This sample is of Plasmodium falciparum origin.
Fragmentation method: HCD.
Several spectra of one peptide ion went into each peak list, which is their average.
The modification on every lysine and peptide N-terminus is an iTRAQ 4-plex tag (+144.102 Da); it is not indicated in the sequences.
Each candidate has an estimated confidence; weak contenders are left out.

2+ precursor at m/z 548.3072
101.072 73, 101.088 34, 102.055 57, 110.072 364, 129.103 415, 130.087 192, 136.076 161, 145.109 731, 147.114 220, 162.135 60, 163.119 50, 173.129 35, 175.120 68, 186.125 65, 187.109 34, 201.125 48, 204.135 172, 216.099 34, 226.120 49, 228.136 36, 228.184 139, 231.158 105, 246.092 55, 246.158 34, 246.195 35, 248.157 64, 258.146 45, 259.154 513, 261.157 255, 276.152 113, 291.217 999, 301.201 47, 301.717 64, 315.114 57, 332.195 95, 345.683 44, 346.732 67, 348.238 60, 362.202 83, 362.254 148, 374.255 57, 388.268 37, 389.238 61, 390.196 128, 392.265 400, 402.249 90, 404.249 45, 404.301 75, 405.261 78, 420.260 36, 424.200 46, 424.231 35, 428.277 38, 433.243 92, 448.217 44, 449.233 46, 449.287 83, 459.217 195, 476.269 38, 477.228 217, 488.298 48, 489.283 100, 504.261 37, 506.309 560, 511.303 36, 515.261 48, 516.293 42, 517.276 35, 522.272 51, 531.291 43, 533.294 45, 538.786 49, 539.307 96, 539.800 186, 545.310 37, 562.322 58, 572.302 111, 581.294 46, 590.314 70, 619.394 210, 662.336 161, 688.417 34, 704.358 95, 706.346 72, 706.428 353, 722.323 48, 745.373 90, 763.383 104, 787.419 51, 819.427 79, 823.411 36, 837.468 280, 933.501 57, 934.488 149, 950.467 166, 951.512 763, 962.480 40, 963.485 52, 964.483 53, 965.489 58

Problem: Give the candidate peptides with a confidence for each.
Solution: NMSINTK, 0.99

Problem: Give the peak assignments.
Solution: y1 at 291.22, y2 at 392.27, y3 at 506.31, y4 at 619.39, y5 at 706.43, y6 at 837.47, b1 at 259.15, b2 at 390.20, b3 at 477.23, b4 at 590.31, b5 at 704.36, y2-H2O at 374.26, y3-H2O at 488.30, y3-NH3 at 489.28, y5-H2O at 688.42, b3-H2O at 459.22, b4-H2O at 572.30, a1 at 231.16, a2 at 362.20, a3 at 449.23, a4 at 562.32, prec-H2O^2 at 539.31, prec-NH3^2 at 539.80, internal SI-CO at 173.13, internal SI at 201.13, internal NT at 216.10, internal IN at 228.14, cleaved tag at 145.11

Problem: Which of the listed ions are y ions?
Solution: y1, y2, y3, y4, y5 and y6.